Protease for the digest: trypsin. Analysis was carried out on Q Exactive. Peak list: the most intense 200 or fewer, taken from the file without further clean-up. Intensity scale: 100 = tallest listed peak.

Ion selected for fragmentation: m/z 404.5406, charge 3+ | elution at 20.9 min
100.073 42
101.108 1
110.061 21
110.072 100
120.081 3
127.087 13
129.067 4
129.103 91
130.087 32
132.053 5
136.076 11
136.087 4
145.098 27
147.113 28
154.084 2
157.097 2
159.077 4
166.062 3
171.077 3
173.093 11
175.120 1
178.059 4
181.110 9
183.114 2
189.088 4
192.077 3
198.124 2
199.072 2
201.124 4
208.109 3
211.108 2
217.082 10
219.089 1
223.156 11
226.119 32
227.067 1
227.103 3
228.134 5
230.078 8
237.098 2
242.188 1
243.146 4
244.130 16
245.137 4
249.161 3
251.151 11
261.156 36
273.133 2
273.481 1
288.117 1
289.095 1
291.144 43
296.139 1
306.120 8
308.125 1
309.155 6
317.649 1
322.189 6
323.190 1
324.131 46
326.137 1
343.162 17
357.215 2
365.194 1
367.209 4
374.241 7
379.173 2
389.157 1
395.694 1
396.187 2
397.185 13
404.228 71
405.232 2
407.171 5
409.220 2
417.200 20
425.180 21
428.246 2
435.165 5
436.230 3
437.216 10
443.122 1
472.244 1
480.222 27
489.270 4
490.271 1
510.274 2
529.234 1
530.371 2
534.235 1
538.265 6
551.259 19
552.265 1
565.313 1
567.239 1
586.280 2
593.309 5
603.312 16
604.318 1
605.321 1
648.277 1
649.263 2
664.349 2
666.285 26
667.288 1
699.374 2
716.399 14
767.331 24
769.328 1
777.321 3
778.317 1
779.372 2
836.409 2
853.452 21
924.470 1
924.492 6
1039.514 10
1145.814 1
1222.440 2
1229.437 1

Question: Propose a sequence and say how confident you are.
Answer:
1. ATDAHINDINK	almost certain, 99%

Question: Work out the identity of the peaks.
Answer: immonium K (101.11); immonium H (110.07); y1-H2O+ (129.10); y1-NH3+ (130.09); a2+ (145.10); y1+ (147.11); b2+ (173.09); y2-H2O+ (243.15); y2-NH3+ (244.13); y4++ (245.14); y2+ (261.16); b3+ (288.12); int(AHI) (322.19); int(AHI) isotope (323.19); int(DAH) (324.13); int(IND) (343.16); y3-NH3+ (357.22); int(HIN) (365.19); y3+ (374.24); int(TDAH) (425.18); int(AHIN) (436.23); int(DAHI) (437.22); y4-NH3+ (472.24); int(HIND) (480.22); y4+ (489.27); y4+ isotope (490.27); y5-NH3+ (586.28); y5+ (603.31); y5+ isotope (604.32); y5+ 2nd isotope (605.32); y6-NH3+ (699.37); y6+ (716.40); y7+ (853.45); y8+ (924.49); y9+ (1039.51)

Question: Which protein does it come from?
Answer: Ribosome-recycling factor (frr, A0AA87TEF2, Treponema medium), residues 162 to 172.

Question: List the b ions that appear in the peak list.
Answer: b2 and b3.